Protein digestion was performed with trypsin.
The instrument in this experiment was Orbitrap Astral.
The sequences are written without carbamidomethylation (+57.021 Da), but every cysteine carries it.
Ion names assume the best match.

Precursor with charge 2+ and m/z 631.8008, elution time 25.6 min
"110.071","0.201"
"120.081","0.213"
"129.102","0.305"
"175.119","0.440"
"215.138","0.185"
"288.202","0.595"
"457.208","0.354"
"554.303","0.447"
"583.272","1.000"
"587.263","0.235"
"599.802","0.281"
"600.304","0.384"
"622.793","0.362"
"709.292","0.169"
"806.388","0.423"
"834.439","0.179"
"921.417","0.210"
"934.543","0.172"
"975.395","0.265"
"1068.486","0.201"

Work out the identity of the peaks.
imm(H) 110.071
imm(F) 120.081
y1 175.119
y2 288.202
b4 457.208
y4 554.303
y9^2+ 583.272
prec-H2O^2+ 622.793
b6 709.292
y6 806.388
y7 921.417
b8 975.395
y8 1068.486

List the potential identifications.
1. PPFDHDHEIR (confidence 99%)

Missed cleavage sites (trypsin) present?
No missed cleavages.

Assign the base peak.
What appears at m/z 583.272 is y9^2+, namely the last 9 residues (PFDHDHEIR), charge 2+.

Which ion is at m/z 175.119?
The identity of the m/z 175.119 peak is y1: the last residue (R), charge 1+.